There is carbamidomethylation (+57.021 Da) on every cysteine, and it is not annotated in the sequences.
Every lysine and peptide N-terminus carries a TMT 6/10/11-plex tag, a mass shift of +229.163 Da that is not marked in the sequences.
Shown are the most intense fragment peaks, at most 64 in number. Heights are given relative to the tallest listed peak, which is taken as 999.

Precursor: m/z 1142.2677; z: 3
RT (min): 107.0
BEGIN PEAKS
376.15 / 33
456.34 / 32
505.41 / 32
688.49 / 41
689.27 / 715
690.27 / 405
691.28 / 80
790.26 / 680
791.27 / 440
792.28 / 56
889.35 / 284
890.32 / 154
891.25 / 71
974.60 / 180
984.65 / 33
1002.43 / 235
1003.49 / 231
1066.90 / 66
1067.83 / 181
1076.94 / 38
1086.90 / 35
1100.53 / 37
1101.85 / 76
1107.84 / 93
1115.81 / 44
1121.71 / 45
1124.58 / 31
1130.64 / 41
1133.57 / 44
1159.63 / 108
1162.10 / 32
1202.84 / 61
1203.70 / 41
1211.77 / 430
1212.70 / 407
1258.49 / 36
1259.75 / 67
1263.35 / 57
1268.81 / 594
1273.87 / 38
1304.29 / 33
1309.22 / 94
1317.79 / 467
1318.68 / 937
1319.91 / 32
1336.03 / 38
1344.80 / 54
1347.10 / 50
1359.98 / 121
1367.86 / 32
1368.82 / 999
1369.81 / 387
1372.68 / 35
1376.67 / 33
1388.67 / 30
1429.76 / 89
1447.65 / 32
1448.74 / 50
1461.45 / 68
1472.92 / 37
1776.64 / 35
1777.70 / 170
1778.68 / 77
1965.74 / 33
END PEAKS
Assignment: ILGQEGDASYLASEISTWDGVIVTPSEK selected as M+1 - more likely than not, 70%
Neutral mass: 3423.781 Da (M+1 peak)
Peak identities: 376.15: y1 | 689.27: y4 | 790.26: y5 | 889.35: y6 | 1002.43: y7 | 456.34: b2 | 1100.53: b9 | 1263.35: b10 | 1376.67: b11 | 1447.65: b12 | 1776.64: b15 | 1133.57: b19^2+ | 1162.10: b20^2+ | 1211.77: b21^2+ | 1317.79: b23^2+ | 1318.68: y23-H2O^2+ | 1429.76: b12-H2O | 1066.90: b18-H2O^2+ | 1124.58: b19-H2O^2+ | 690.27: y4 isotope | 791.27: y5 isotope | 890.32: y6 isotope

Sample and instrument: Species of origin: Mus musculus. The study asks how loss of sacsin, the protein mutated in the inherited cerebellar ataxia ARSACS, causes cellular deficits. Sacsin knockout and wild type human SH-SY5Y cells and mouse primary cortical neurons were profiled by proteome, phosphoproteome, kinome and surfaceome analyses. The single run here is a TMT-multiplexed primary neuron proteome search result that combines both genotypes. Cleaved with trypsin. Fragmentation type: CID. Expect fragment mass errors of up to 0.5 m/z.